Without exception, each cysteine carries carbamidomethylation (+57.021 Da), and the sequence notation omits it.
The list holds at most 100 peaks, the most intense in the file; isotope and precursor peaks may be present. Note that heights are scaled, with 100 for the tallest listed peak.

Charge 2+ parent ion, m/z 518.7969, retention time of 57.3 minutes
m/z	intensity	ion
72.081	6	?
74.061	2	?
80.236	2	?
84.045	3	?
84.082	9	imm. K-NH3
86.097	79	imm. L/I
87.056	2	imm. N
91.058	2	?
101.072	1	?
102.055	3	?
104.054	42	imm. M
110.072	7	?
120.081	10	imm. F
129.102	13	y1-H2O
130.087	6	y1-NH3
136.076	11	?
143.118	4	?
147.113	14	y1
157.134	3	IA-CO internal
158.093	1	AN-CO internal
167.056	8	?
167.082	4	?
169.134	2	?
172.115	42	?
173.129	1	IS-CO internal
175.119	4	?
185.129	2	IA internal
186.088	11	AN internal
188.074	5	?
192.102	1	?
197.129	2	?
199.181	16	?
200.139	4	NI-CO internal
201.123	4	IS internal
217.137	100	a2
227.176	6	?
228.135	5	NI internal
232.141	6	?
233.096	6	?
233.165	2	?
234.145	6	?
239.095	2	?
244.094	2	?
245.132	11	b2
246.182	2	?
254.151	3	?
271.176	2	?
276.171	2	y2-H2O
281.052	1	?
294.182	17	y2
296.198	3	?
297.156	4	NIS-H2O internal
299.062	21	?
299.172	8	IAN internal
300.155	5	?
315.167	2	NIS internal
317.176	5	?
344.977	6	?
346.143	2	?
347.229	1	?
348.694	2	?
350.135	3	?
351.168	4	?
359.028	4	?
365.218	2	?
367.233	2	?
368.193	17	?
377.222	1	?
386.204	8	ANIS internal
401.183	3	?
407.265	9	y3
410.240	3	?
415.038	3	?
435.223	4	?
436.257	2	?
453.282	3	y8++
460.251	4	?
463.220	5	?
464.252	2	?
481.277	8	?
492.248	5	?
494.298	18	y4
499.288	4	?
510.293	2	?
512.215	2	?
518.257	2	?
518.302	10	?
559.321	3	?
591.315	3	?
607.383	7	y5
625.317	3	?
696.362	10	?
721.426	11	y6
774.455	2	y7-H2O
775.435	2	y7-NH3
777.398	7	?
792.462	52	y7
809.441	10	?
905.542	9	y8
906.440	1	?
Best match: MIANISLFK, 0.99
Modifications: none
Elemental formula: C48H81N11O12S
Bonds covered: 8 of 8
Probable co-eluting peptide: LLLADYISK [z=2] - 227.176 b2, 234.145 y2, 347.229 y3, 510.293 y4, 625.317 y5, 696.362 y6, 809.441 y7

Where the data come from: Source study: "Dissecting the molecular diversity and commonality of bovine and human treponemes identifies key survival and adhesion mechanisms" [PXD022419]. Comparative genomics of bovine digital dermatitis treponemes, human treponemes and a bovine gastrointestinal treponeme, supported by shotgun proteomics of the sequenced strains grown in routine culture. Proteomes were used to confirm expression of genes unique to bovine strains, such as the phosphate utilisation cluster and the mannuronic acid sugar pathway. Sample details: organism: Treponema phagedenis; material: cell pellet. The digesting enzyme was trypsin. MS/MS acquired on Q Exactive.